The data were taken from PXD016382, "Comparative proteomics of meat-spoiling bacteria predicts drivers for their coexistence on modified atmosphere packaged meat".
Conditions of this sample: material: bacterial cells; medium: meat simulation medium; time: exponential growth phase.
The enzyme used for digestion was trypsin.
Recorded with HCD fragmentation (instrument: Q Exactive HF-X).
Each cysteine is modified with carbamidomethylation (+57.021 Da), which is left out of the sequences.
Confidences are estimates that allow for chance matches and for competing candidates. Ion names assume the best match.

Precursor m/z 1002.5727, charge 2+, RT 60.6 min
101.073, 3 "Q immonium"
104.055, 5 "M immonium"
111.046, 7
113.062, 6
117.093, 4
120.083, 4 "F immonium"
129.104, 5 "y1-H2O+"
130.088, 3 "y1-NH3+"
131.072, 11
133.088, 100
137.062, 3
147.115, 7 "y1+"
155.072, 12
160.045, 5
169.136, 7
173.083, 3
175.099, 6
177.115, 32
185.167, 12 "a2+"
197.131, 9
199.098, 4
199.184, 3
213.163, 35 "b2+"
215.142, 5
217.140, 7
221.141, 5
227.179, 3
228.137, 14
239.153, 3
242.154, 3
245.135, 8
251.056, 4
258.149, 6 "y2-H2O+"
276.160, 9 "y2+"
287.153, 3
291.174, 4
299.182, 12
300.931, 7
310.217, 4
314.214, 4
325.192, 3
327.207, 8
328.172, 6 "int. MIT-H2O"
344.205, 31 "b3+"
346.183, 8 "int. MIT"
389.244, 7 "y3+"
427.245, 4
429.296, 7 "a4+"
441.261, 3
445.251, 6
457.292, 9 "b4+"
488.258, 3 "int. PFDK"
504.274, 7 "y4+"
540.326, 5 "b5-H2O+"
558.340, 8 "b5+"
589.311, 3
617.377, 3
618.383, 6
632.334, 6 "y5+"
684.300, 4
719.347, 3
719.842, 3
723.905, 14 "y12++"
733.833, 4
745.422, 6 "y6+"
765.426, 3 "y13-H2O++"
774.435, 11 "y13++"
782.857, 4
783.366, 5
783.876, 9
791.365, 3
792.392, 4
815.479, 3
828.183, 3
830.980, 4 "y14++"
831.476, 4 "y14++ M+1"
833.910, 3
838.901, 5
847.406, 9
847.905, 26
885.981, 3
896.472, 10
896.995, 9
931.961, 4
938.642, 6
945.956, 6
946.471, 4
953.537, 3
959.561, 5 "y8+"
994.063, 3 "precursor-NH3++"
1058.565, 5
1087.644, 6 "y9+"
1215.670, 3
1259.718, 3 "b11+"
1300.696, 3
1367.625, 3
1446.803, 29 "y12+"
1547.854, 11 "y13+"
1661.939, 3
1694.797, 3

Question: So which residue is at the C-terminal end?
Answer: Lysine, written K.

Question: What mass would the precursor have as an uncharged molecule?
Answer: Computed: 2003.131 Da. Method: (m/z − 1.00728) × 2.

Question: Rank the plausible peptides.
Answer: VLMITPFDKTIIQDIEK
Certainty: near certain, 99%

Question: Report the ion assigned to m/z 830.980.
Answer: m/z 830.980 corresponds to y14++, i.e. the last 14 residues (ITPFDKTIIQDIEK), charge 2+.

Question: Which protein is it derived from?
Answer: Ribosome-recycling factor (frr, A0A2R8A0F8, Carnobacterium divergens), residues 64 to 80.